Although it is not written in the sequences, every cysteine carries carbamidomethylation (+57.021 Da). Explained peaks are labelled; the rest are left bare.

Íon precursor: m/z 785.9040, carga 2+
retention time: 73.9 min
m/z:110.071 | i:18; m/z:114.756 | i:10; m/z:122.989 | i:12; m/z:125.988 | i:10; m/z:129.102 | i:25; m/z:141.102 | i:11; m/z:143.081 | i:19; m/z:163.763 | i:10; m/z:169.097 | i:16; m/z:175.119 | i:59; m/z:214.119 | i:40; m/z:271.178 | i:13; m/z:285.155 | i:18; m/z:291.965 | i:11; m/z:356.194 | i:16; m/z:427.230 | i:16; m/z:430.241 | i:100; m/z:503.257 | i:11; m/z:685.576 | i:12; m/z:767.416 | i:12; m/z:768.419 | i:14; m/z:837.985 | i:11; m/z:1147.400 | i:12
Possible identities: unassigned
Neutral mass: 1569.793 Da

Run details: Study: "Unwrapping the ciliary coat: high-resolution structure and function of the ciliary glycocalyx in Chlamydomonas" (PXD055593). Sample source (organism): Chlamydomonas reinhardtii. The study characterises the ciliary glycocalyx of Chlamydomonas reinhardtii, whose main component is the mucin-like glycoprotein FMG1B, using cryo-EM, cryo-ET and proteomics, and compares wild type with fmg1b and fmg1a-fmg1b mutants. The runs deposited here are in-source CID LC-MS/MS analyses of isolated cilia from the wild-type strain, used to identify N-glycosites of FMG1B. Recorded for this sample: strain: M32; genotype: wild type; material: isolated cilia. Proteolytic enzyme: trypsin. Setup: Q Exactive HF, HCD.